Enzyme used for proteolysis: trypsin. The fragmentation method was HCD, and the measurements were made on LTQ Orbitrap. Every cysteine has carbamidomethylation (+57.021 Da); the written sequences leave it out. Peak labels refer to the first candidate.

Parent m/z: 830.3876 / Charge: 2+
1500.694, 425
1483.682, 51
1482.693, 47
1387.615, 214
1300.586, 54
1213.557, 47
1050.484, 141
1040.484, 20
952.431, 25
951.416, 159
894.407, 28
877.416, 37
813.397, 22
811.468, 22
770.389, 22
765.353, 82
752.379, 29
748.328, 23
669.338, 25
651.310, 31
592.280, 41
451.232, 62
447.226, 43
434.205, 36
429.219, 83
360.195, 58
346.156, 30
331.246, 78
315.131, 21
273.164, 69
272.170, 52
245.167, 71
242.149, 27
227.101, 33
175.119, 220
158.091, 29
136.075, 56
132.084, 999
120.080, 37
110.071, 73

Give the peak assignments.
imm(F) at 120.080; a1 at 132.084; imm(Y) at 136.075; y1-NH3 at 158.091; y1 at 175.119; a2 at 245.167; b2 at 273.164; int ENA at 315.131; b3 at 360.195; b4-H2O at 429.219; y3-NH3 at 434.205; b4 at 447.226; y3 at 451.232; b5-H2O at 592.280; y5 at 651.310; y6-NH3 at 748.328; y6 at 765.353; b8-H2O at 877.416; y7 at 894.407; y8 at 951.416; y9 at 1050.484; y10 at 1213.557; y11 at 1300.586; y12 at 1387.615; y13-H2O at 1482.693; y13-NH3 at 1483.682; y13 at 1500.694

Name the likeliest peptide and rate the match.
1. (me2)-MISSYVGENAEFER (90%)

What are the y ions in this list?
y1, y3, y5, y6, y7, y8, y9, y10, y11, y12 and y13.

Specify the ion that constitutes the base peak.
You are looking at a1 at m/z 132.084, which corresponds to the first residue (M), charge 1+, minus CO.

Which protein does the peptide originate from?
Succinyl-CoA:3-ketoacid coenzyme A transferase 1, mitochondrial (Oxct1, Q9D0K2), residues 111 to 124.

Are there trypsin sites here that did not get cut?
Missed cleavages: none.